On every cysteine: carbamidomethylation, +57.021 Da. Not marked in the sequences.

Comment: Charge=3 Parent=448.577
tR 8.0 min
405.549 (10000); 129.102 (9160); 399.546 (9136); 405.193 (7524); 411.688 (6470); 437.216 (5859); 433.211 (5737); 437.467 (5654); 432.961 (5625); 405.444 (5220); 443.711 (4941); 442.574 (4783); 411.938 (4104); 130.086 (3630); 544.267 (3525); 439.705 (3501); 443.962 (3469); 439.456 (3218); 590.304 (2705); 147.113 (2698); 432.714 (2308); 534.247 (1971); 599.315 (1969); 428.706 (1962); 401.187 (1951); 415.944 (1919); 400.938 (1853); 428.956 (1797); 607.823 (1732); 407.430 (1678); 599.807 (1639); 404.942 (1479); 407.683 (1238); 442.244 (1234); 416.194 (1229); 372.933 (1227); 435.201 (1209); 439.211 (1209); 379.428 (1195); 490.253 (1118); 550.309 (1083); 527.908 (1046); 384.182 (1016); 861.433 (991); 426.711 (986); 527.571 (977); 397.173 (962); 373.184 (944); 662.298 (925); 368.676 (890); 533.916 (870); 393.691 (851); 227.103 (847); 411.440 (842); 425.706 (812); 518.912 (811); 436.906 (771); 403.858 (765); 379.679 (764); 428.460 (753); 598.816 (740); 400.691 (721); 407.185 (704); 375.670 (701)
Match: KKPEAKQEEEK [99%]
PTMs: none; Molecular formula: C57H98N16O21; Cleavages seen: 6 of 10; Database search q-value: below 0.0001; Neutral mass: 1342.709 Da; Residues whose order the peaks leave open: P3-E4, A5-K6
Annotated peaks: b2++ (129.102) | y1-NH3 (130.086) | y1 (147.113) | y3 (405.193) | precursor-H2O+++ (442.574) | y4 (534.247) | y9++ (544.267) | b10-H2O++ (590.304) | b10++ (599.315) | y10-NH3++ (599.807) | y5 (662.298) | y7 (861.433)

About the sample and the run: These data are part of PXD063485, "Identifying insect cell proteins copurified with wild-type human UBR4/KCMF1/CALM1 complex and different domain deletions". Sample from Trichoplusia ni. Human UBR4/KCMF1/CALM1 E4 ubiquitin ligase complexes (wild type and deletions of the KCMF1 ZZ-DZB domain, the UBR4 BS2 domain or the UBR4 UBL domain) were purified from insect cells. LC-MS identified insect proteins that copurify with the complexes, looking for proteins lost on domain deletion. Digests with three proteases were used to map the native N-termini of the copurified proteins. Each run is a combined search result covering several complex variants. The sample: strain: High Five cells; material: purified recombinant human UBR4/KCMF1/CALM1 complex with copurified insect proteins; extract: HisTrap affinity and size-exclusion purification. For digestion, trypsin was used. Instrument: Orbitrap Exploris 480, HCD.